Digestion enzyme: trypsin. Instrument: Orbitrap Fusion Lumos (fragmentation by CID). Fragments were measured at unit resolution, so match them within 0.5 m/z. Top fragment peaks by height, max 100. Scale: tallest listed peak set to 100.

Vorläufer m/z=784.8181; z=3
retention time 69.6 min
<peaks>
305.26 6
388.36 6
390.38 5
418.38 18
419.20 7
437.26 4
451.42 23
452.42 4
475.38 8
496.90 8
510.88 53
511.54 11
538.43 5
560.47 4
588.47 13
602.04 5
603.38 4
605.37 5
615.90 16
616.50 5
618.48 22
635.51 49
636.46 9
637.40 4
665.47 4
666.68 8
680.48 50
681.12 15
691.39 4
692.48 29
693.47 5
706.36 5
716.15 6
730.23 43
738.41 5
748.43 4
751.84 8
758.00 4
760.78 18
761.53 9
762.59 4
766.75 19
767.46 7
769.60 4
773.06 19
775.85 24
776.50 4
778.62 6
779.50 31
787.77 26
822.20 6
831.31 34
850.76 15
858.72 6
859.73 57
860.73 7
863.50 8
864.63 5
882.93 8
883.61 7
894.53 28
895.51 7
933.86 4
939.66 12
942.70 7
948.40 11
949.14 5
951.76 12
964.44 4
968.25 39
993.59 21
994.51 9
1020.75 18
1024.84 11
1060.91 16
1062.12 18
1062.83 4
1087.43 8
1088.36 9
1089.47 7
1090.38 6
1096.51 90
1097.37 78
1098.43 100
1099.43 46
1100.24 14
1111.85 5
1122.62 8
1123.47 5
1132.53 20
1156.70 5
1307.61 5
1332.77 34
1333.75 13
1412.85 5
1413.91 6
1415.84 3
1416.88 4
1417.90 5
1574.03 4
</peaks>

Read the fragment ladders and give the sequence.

Since the precursor at m/z 784.8181 has charge 3+, its neutral mass is 2351.432 Da.

Take water plus a proton (19.018) as the start and read the y series from the C-terminus:
y1 451.42: +432.40 = K(+304.21)
y2 538.43: +87.01 = S
y3 635.51: +97.08 = P
y4 692.48: +56.97 = G
y5 779.50: +87.02 = S
y6 894.53: +115.03 = D
y7 993.59: +99.06 = V
y8 1122.62: +129.03 = E
y10 1332.77: +210.15 = possibly L/I + P
Difference between MH+ and the last y ion: 1019.67 = an unassigned stretch

Beginning at a proton (1.007), read the b ions from the N-terminus:
b1 418.38: +417.37 = L/I with the terminal +304.21
b2 475.38: +57.00 = G
b3 588.47: +113.09 = L/I
b4 1020.75: +432.28 = K(+304.21)
b? 1574.03: +553.28 = an unassigned stretch

Result: (+304.21)-LGLK(+304.21)[210.15 Da]EVDSGPSK(+304.21), incomplete where a mass is shown. L = Leu or Ile.

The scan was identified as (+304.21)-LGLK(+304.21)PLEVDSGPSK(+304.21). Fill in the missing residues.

210.15: PL, 210.137 by calculation
Whole peptide: calculated 2351.425 Da, measured 2351.432.

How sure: 0.99
Fragment matches: 418.38 (b1), 419.20 (b1 isotope), 451.42 (y1), 452.42 (y1 isotope), 475.38 (b2), 510.88 (b4++), 538.43 (y2), 560.47 (a3), 588.47 (b3), 615.90 (b6++), 618.48 (y9++ or y3-NH3), 635.51 (y3), 636.46 (y3 isotope), 680.48 (b7++), 692.48 (y4), 693.47 (y4 isotope), 730.23 (b8++), 779.50 (y5), 787.77 (b9++), 831.31 (b10++), 850.76 (b11-H2O++), 859.73 (b11++), 894.53 (y6), 895.51 (y6 isotope), 939.66 (y12++), 951.76 (b13++), 968.25 (y13++), 993.59 (y7), 994.51 (y7 isotope), 1020.75 (b4), 1122.62 (y8), 1123.47 (y8 isotope), 1332.77 (y10), 1333.75 (y10 isotope), 1574.03 (b9)